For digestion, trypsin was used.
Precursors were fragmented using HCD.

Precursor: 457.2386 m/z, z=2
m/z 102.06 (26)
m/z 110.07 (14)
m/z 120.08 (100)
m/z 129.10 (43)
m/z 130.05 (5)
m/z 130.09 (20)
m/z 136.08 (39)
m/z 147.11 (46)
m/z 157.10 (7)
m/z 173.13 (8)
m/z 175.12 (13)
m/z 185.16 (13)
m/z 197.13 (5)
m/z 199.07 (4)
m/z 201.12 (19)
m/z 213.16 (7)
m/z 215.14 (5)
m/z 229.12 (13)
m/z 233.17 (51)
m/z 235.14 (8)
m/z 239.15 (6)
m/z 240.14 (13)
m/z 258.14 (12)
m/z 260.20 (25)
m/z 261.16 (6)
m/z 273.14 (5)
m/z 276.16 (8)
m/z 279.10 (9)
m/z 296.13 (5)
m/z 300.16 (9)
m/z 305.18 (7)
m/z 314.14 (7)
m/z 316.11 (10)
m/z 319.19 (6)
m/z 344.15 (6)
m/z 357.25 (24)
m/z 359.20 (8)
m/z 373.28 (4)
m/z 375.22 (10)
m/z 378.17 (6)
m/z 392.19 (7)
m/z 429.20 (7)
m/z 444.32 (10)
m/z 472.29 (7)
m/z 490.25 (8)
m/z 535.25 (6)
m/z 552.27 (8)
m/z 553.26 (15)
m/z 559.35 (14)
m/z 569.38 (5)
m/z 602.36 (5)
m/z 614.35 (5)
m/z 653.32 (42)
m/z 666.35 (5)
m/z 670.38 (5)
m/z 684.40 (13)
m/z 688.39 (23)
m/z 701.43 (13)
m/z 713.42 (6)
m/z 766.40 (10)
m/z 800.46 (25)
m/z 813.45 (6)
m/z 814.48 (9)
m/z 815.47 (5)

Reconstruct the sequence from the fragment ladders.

Precursor: m/z 457.2386; charge: 2+; neutral mass: 912.463 Da.

y series (read from the C-terminus; start 19.018, water plus a proton):
y1 147.11: +128.09 = K
y2 276.16: +129.05 = E
y3 375.22: +99.06 = V
y4 490.25: +115.03 = D
y5 653.32: +163.07 = Y
y6 766.40: +113.08 = L/I
Mass difference, last y ion to MH+: 147.07 = F

So the match is FIYDVEK, and its mass works out to 912.459 Da. Note that the steps do not separate L from I.

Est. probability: 99%
Peak annotations: 147.11 [y1 +K], 276.16 [y2 +E], 375.22 [y3 +V], 490.25 [y4 +D], 653.32 [y5 +Y], 766.40 [y6 +I], 261.16 [b2 +FI], 129.10 [y1-H2O], 130.09 [y1-NH3], 258.14 [y2-H2O], 233.17 [a2], 344.15 [int DVE], 378.17 [int YDV], 102.06 [E immonium], 120.08 [F immonium], 136.08 [Y immonium]